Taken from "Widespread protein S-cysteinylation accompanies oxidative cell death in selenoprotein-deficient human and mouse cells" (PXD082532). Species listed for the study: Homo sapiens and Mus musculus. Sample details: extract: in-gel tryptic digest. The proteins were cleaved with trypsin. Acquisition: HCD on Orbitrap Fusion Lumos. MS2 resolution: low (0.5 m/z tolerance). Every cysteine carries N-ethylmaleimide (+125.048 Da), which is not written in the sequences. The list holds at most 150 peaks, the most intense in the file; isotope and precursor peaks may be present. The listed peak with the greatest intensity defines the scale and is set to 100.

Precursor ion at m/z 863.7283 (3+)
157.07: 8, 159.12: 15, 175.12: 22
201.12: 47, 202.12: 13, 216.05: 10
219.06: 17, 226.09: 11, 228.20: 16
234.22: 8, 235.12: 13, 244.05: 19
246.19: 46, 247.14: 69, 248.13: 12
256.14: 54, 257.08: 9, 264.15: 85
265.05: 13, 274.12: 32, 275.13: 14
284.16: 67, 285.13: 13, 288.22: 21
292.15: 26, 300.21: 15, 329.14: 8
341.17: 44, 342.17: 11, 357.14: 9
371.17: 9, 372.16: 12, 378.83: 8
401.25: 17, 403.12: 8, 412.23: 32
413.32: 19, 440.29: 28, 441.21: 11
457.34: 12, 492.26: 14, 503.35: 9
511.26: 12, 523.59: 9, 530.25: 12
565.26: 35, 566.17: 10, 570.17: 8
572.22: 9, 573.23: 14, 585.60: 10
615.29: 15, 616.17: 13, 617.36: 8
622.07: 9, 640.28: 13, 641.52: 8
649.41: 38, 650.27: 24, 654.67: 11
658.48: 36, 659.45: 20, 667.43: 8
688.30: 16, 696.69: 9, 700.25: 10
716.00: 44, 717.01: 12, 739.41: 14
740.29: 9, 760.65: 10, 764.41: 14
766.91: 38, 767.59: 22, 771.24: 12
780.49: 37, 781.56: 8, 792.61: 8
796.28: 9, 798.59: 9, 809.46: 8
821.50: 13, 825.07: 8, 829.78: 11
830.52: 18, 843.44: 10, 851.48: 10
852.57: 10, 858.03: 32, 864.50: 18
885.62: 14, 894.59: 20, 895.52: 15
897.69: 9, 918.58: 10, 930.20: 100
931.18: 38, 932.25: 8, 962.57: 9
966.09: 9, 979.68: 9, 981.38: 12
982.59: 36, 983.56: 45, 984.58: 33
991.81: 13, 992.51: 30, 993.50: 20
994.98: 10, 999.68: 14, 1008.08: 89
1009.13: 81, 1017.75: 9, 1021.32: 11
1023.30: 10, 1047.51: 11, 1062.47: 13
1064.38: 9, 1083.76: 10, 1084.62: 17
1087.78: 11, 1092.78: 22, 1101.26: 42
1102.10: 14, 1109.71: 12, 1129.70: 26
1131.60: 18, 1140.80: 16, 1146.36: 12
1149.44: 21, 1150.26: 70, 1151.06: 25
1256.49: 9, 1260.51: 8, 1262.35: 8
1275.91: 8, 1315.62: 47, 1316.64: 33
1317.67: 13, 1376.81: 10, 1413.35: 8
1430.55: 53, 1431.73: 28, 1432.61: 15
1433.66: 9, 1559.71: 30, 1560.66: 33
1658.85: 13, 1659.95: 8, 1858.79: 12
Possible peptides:
1) QYPWGVAEVEN[Deamidated]GEHCDFTILR [0.98]
Calculated monoisotopic mass: 2588.1642 Da | Precursor mass error: -0.4 ppm | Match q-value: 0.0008 | Order not fixed by the main ion series: Q1-Y2, G12-E13, F17-T18
Peak labels:
157.07 y1-H2O
159.12 imm. W
175.12 y1
201.12 y3++
264.15 a2
274.12 b2-H2O
288.22 y2
292.15 b2
371.17 b3-H2O
372.16 b3-NH3
401.25 y3
565.26 y8++
649.41 y5
658.48 y10++
716.00 y11++
764.41 y6
766.91 y19+++
780.49 y12++
829.78 y13++
858.03 prec-H2O+++
894.59 y14++
930.20 y15++
979.68 y16++
992.51 y7
993.50 y7 isotope
1008.08 y17++
1101.26 y18++
1129.70 y8
1149.44 y19++
1315.62 y10
1316.64 y10 isotope
1430.55 y11
1431.73 y11 isotope
1559.71 y12
1560.66 y12 isotope
1658.85 y13
1659.95 y13 isotope
1858.79 y15